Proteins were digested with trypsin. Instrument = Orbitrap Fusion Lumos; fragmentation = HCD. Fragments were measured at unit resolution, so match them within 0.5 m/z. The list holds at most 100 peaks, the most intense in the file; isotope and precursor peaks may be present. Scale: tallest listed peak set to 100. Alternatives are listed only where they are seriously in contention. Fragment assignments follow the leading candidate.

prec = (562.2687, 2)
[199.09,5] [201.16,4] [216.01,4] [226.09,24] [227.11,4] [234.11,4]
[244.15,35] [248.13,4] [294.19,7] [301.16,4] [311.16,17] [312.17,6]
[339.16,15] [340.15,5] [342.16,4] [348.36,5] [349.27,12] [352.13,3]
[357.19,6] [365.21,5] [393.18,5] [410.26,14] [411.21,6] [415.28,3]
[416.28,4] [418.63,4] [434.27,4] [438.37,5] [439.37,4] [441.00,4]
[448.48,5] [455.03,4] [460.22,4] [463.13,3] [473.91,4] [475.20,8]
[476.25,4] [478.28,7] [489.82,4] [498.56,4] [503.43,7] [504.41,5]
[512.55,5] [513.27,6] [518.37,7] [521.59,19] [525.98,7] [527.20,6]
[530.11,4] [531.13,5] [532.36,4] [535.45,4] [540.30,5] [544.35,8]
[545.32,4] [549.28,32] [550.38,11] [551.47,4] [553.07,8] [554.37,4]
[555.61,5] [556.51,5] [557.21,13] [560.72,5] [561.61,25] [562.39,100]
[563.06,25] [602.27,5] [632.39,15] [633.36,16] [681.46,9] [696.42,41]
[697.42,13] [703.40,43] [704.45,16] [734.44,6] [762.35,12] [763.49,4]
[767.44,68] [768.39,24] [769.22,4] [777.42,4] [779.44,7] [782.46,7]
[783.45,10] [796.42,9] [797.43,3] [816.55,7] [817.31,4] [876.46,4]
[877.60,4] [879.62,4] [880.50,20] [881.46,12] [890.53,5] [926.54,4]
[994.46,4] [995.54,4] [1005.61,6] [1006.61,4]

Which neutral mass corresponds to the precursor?
That works out to 1122.523 Da: (m/z − 1.00728) × 2.

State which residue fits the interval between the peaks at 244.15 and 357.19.
A difference of 113.04 is observed; it matches leucine or isoleucine (L/I), residue mass 113.08.

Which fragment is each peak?
y7+ 767.44; y6+ 696.42; b2+ 244.15; y5+ 549.28; y7+ isotope 768.39; b2-H2O+ 226.09; y8+ 880.50; b3-H2O+ 339.16; b4-H2O+ 410.26; y6+ isotope 697.42; b5-H2O+ 557.21; y3+ 349.27; y8+ isotope 881.46; y5+ isotope 550.38; y4+ 478.28; b3+ 357.19; y2+ 248.13; y9+ 994.46; b8+ 876.46

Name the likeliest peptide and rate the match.
ENIAM(ox)AETTK
Confidence: 99%

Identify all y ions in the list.
y2, y3, y4, y5, y6, y7, y8 and y9.